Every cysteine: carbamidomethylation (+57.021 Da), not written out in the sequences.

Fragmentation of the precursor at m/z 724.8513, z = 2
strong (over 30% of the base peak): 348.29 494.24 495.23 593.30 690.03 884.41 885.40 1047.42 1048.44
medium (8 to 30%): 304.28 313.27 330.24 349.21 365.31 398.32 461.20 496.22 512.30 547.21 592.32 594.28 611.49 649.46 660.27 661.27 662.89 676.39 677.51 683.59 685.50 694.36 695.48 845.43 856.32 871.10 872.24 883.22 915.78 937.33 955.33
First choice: GADSAYYQVGQTGK(+4.03) 80% / other 20%
Peak annotations: 494.24 = y5+; 547.21 = b6-H2O+; 593.30 = y6+; 594.28 = y6+ M+1; 856.32 = b8+; 884.41 = y8+; 885.40 = y8+ M+1; 937.33 = b9-H2O+; 955.33 = b9+; 1047.42 = y9+; 1048.44 = y9+ M+1

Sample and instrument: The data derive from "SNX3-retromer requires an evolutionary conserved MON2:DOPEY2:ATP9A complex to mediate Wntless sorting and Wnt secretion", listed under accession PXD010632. The sample material stems from Homo sapiens. Recorded for this sample: strain: RPE-1; material: cell lysate; extract: GFP nanotrap immunoprecipitation; silac channels: GFP (light), GFP-SNX3 (medium), GFP-SNX12 (heavy). Protease used: trypsin. For these measurements the instrument was LTQ Orbitrap Velos and fragmentation was done by CID. Fragments were measured at unit resolution, so match them within 0.5 m/z.